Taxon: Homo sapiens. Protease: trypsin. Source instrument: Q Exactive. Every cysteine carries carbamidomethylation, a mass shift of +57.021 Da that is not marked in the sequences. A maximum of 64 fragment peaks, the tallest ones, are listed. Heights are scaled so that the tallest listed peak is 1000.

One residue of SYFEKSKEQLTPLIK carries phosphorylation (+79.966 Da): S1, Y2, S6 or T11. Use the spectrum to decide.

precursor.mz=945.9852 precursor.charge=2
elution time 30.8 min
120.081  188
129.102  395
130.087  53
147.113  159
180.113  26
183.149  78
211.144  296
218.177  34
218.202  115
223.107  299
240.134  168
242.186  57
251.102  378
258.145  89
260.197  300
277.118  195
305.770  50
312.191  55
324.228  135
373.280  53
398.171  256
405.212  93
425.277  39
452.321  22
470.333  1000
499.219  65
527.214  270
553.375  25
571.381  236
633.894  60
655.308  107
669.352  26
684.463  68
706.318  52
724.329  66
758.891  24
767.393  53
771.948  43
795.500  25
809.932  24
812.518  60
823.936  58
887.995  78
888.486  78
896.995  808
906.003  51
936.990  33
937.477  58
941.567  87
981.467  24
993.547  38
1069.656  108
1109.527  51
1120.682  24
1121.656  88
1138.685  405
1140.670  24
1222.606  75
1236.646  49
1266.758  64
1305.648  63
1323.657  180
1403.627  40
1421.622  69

Modification at S6 explains b2 at 251.102, b3 at 398.171 and b4 at 527.214; modification at Y2 does not. The ion evidence from b2 at 251.102, b3 at 398.171 and b4 at 527.214 matches a modified S6 and not a modification on S1. What is seen for y5 at 571.381, y8 at 941.567 and y9 at 1069.656 fits S6 and does not fit T11. The position is S6, as in SYFEKS[Phospho]KEQLTPLIK.

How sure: 98%
Peak annotations:
y4: 470.333
parent-H3PO4++: 896.995
y10-H3PO4: 1138.685
y1-H2O: 129.102
b2: 251.102
y2: 260.197
a2: 223.107
int. PL: 211.144
b4: 527.214
b3: 398.171
y5: 571.381
int. FE: 277.118
F immonium: 120.081
b11-H3PO4: 1323.657
int. EK-H2O: 240.134
y1: 147.113
int. PLI: 324.228
y9: 1069.656
b5: 655.308
int. FEK: 405.212
int. EK: 258.145
y8: 941.567
int. PL-CO: 183.149
b10-H3PO4: 1222.606
b11: 1421.622
y6: 684.463
b6-H3PO4: 724.329
a4: 499.219
y7: 812.518
y11-H3PO4++: 633.894
parent-NH3++: 937.477
b14-H3PO4++: 823.936
y2-H2O: 242.186
int. LTP: 312.191
y3: 373.280
y1-NH3: 130.087
b13-H3PO4++: 767.393
b9-H3PO4: 1109.527
y13-H3PO4++: 771.948
b11-H2O: 1403.627
int. LTPL: 425.277
y7-NH3: 795.500
y5-H2O: 553.375
b8-H3PO4: 981.467
y4-H2O: 452.321